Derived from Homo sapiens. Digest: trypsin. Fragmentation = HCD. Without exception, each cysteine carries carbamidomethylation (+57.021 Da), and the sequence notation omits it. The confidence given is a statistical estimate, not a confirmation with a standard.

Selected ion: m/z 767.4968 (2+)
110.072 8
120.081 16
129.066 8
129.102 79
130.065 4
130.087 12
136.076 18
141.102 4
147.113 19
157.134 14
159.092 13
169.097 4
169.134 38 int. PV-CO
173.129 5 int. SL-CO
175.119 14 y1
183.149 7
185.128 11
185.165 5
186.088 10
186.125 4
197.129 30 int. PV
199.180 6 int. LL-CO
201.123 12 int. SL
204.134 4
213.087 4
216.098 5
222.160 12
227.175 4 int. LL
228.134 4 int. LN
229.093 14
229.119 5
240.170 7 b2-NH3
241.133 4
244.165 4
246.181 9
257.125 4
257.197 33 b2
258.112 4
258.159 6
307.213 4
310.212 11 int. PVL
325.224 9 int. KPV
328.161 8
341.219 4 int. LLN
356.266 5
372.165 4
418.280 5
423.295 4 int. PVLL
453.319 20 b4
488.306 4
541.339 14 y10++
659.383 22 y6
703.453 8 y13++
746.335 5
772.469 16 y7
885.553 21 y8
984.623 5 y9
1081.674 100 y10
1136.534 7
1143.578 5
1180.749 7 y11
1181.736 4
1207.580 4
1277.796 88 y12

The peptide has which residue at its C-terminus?
R, that is, arginine.

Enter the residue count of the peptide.
Its length is 14 residues.

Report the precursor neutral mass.
Take the m/z, subtract 1.00728, multiply what remains by 2, and you get 1532.979 Da.

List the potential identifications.
KKPVPVLLGSLLNR [confident, 99%]

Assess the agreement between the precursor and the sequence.
Calculated m/z: 767.4956; error: +1.6 ppm.

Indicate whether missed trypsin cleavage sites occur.
The sequence shows 1: after K1.